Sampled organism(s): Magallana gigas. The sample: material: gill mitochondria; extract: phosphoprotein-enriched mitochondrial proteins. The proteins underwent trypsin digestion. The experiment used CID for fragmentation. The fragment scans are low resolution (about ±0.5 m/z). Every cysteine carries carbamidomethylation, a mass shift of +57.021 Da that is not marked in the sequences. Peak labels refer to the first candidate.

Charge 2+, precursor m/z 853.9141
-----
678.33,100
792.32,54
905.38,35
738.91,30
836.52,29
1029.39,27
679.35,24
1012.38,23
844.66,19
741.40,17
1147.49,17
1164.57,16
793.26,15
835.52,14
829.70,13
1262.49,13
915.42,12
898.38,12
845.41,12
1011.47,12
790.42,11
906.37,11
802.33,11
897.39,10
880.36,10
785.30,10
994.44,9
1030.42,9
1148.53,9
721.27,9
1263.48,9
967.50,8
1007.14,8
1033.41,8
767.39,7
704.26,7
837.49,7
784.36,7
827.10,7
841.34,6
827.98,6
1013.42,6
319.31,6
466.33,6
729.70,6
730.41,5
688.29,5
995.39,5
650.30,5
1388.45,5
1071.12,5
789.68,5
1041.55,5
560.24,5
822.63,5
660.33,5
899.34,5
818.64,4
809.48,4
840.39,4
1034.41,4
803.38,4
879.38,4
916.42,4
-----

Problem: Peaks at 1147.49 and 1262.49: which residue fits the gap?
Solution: Delta = 115.00; match: aspartate (D) (residue mass 115.03).

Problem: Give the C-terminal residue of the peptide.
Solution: K, lysine.

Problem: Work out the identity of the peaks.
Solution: y3 (319.31); y4 (466.33); b5 (560.24); y6-18 (660.33); y6 (678.33); y6 13C (679.35); y12^2+ (688.29); y13^2+ (738.91); b7-18 (784.36); b7-17 (785.30); y7 (792.32); y7 13C (793.26); b7 (802.33); precursor-18^2+ (844.66); b8-18 (897.39); b8-17 (898.38); b8-17 13C (899.34); y8 (905.38); y8 13C (906.37); b8 (915.42); b8 13C (916.42); b9-18 (1011.47); b9-17 (1012.38); b9-17 13C (1013.42); b9 (1029.39); b9 13C (1030.42); y9 (1033.41); y9 13C (1034.41); y10 (1147.49); y10 13C (1148.53); y11 (1262.49); y11 13C (1263.48); b12 (1388.45)

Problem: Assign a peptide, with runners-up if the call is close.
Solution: TETLDNQLNPDFATK
P(correct): 0.99
Alternative assignments: none

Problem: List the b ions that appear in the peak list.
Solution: b5, b7, b8, b9 and b12.